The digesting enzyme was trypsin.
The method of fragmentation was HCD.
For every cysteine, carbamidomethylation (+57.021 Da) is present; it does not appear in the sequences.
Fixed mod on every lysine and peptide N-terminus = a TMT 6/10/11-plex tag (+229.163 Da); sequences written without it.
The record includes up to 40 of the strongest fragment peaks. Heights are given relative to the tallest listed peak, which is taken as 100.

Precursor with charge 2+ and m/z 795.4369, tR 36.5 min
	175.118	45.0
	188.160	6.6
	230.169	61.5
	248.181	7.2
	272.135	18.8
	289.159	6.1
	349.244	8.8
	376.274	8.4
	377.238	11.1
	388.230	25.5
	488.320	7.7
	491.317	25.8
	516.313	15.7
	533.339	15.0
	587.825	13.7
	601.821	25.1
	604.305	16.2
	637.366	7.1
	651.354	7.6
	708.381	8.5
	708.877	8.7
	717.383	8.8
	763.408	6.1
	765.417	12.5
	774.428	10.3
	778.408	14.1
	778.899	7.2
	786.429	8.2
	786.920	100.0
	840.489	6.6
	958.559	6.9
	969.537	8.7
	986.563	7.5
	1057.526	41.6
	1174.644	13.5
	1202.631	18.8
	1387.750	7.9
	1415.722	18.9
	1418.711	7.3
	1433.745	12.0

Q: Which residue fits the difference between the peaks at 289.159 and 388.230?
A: The interval measures 99.071 and matches valine (V), residue mass 99.068.

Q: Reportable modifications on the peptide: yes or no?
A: None to report.

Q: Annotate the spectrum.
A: 786.920 is precursor-NH3++, 230.169 is cleaved tag, 175.118 is y1+, 1057.526 is y9+, 388.230 is y3+, 601.821 is b8++, 272.135 is y2-NH3+, 1202.631 is b8+, 604.305 is y5+, 516.313 is b2-NH3+, 533.339 is b2+, 1174.644 is a8+, 377.238 is b1+, 349.244 is a1+, 969.537 is b6-NH3+, 708.877 is b10++ 13C, 708.381 is b10++, 786.429 is precursor-H2O++, 651.354 is b9++, 986.563 is b6+, 958.559 is a6+, 840.489 is b5-NH3+, 289.159 is y2+

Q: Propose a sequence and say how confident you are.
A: FRPLNESEVNR - 0.99

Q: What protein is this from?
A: Kinesin-1 heavy chain (KIF5B, P33176, Homo sapiens), residues 15 to 25 (shared; other genes: 1).

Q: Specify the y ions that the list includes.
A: y1, y2, y3, y5 and y9.

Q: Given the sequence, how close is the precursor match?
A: +4.3 ppm, based on a calculated m/z of 795.4335.